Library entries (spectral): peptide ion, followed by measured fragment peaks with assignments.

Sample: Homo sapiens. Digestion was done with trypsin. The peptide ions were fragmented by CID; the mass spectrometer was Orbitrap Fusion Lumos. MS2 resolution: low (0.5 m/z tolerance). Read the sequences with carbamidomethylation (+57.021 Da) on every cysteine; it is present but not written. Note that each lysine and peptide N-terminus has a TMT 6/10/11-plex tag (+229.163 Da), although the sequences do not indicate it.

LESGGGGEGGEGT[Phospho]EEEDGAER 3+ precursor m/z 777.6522
304.13	26	y2
432.27	30	y4
472.26	23	b2
487.40	15	?
506.80	13	b10-18^2
515.66	12	b10^2
528.93	18	?
537.91	42	y10-98^2
547.19	54	y5
548.23	12	y5+i
571.47	23	?
580.43	19	b11^2
585.19	27	?
586.82	14	y10^2
608.91	12	b12^2
630.96	12	y12-98^2
641.60	18	?
650.52	64	b13-98^2
659.32	26	y13-98^2 or y6-17
673.30	15	b5
676.16	58	y6
677.16	22	y6+i
680.16	20	y12^2
705.89	13	?
708.39	60	y13^2
712.44	15	?
714.97	97	b14-98^2
728.93	59	?
730.28	21	b6
733.16	59	?
763.93	24	b14^2 or y14-18^2
765.64	46	?
769.02	11	?
787.48	34	b7
805.24	65	y7
806.33	25	y7+i
819.36	12	b15-18^2
828.39	33	b15^2
843.98	32	b16-98^2
883.82	12	b16-18^2
892.88	46	b16^2
901.56	19	b17-98^2
916.31	85	b8
917.42	40	b8+i
930.35	12	y19^2 or b18-98^2
934.47	13	y8
950.59	12	b17^2
965.92	13	?
970.06	25	?
973.30	32	b9
974.34	14	b9+i
979.06	39	b18^2
1014.67	100	b19^2
1024.80	63	?
1030.21	30	b20-98^2 or b10
1031.21	17	?
1069.97	13	b20-18^2
1074.34	25	y10-98
1075.34	11	y10-98+i
1079.31	20	b20^2
1159.48	42	b11
1160.60	15	b11+i
1172.26	22	y10
1173.33	14	y10+i
ID confidence: 99%

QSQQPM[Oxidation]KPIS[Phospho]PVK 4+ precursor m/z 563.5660
278.10	7	?
287.11	8	b3^2 or y3^2
295.79	4	?
301.57	3	?
321.22	3	y4-98^2
333.71	5	?
342.52	4	?
351.16	17	b4^2
358.22	4	?
370.32	2	?
376.32	5	y1
408.30	2	?
426.24	3	y6-98^2
427.20	3	?
429.27	3	?
434.98	4	?
436.29	2	?
441.18	3	?
444.29	2	?
445.29	4	b2
462.18	3	?
464.54	2	?
473.35	3	?
475.33	17	y2 or y6^2
485.04	19	?
496.28	2	?
503.35	2	?
505.14	4	?
514.37	5	?
517.67	100	y9^3
518.76	9	?
520.15	2	?
521.01	2	?
522.05	6	?
523.08	4	?
524.37	2	?
525.14	3	?
527.07	2	?
527.97	5	?
530.62	13	?
531.23	11	?
544.06	5	?
545.15	3	?
546.08	4	?
547.53	8	?
552.06	2	?
554.61	15	?
557.47	2	?
572.26	4	y3
573.22	9	b3
602.29	3	?
604.78	2	?
643.24	4	?
651.82	19	b7^2
653.84	4	y7^2
701.23	32	b4
702.24	4	b4+i
727.00	24	y9-98^2
756.97	6	b9^2
775.11	4	?
775.97	78	y9^2
791.14	4	?
851.40	3	y6-98
1040.27	3	?
ID confidence: 99%

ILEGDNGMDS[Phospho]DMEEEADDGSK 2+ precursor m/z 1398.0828
456.29	8	b2
520.29	100	y3
521.30	26	y3+i
585.31	32	b3
586.36	10	b3+i
635.26	52	y4
636.28	18	y4+i
750.32	12	y5
757.32	96	b5
758.34	43	b5+i
821.27	24	y6
822.30	10	y6+i
871.38	14	b6
872.31	11	?
928.45	11	b7
950.55	23	y7
1059.48	15	b8
1060.56	11	b8+i
1061.43	9	?
1079.37	17	y8
1080.43	18	?
1174.49	50	b9
1175.60	48	?
1243.53	13	b10-98
1244.59	14	?
1321.57	10	y10-18
1322.62	16	?
1326.63	10	?
1331.77	43	?
1332.72	10	?
1339.53	24	y10
1340.63	23	y10+i
1358.59	47	b11-98
1359.75	40	b11-98+i
1365.66	11	?
1380.47	16	?
1381.07	12	?
1454.59	12	y11
1455.62	14	?
1456.50	16	b11
1457.74	27	?
1523.63	21	y12-98
1524.68	35	?
1525.81	8	?
1619.70	11	?
1620.63	9	?
1621.62	27	y12
1622.89	28	?
1638.66	13	y13-98
1639.61	17	?
1716.62	9	b13
1717.59	11	b13+i
1748.63	17	?
1826.59	9	y15-98
1827.63	16	b14-18
1846.51	9	?
1877.64	19	?
1923.49	15	?
1924.56	14	?
1940.48	22	?
1941.46	53	?
1942.45	18	?
1948.47	10	?
1975.56	13	?
ID confidence: 99%

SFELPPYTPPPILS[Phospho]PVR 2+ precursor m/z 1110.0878
371.28	7	y3
562.17	9	?
565.61	9	?
593.28	61	b3
594.30	18	b3+i
678.31	8	a4
679.22	7	?
706.22	67	b4
707.17	42	?
708.25	8	?
861.38	13	y7
862.25	7	y7+i
953.28	62	?
957.46	41	y9-98
958.53	38	?
981.85	8	?
1025.29	34	?
1026.31	9	?
1034.05	8	?
1037.42	9	y9-18
1038.51	7	?
1039.68	8	?
1043.79	9	?
1052.52	32	?
1070.13	37	?
1072.18	10	?
1075.22	12	?
1077.00	12	?
1078.01	7	?
1081.46	16	?
1085.87	55	?
1087.09	17	?
1090.08	8	?
1092.37	7	?
1094.46	21	?
1122.49	7	?
1139.15	8	?
1146.39	7	b8-18
1147.48	9	?
1150.03	8	?
1159.34	9	?
1164.41	19	b8
1165.49	32	?
1200.75	8	?
1223.65	10	?
1226.90	7	?
1237.66	14	?
1240.20	8	?
1259.41	7	?
1319.53	18	y11
1320.61	7	y11+i
1358.79	13	b10
1398.62	7	y12-18
1401.50	9	?
1415.78	41	y13-98
1416.95	100	y12
1496.71	12	y13-17
1513.76	15	y13
1514.80	36	?
1523.88	9	?
1524.92	12	?
1529.75	11	?
1563.97	8	?
1751.80	8	?
ID confidence: 99%

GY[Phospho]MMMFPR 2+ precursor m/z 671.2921
230.10	2	?
254.23	2	?
255.16	4	y2-17
272.13	17	y2
287.09	2	b1
376.30	4	?
419.24	17	y3
473.25	5	?
475.46	2	?
505.60	3	?
514.44	3	?
550.23	5	y4
556.20	3	?
563.87	2	?
572.36	6	?
573.37	2	?
584.34	2	?
590.91	7	?
592.44	3	?
605.54	14	?
608.25	4	?
613.22	3	?
614.67	2	?
627.50	2	?
631.23	100	?
632.18	9	?
633.20	3	?
635.04	2	?
636.04	3	?
638.42	18	?
642.15	15	?
643.28	4	?
644.49	3	?
646.66	23	?
648.18	3	?
649.07	2	?
650.02	4	?
651.64	7	?
653.39	9	?
659.18	4	?
660.14	9	?
662.10	42	p-18^2
663.04	3	?
693.43	4	?
704.15	3	?
722.52	2	?
750.66	59	?
764.03	3	?
768.96	2	?
792.17	9	b4
793.38	2	?
827.65	2	?
828.50	2	?
895.15	6	?
897.87	4	?
923.21	25	b5
990.29	3	?
1042.28	13	a6
1070.31	41	b6
1112.15	3	?
1166.24	3	?
1183.31	8	?
1184.32	8	?
1185.73	4	?
ID confidence: 95%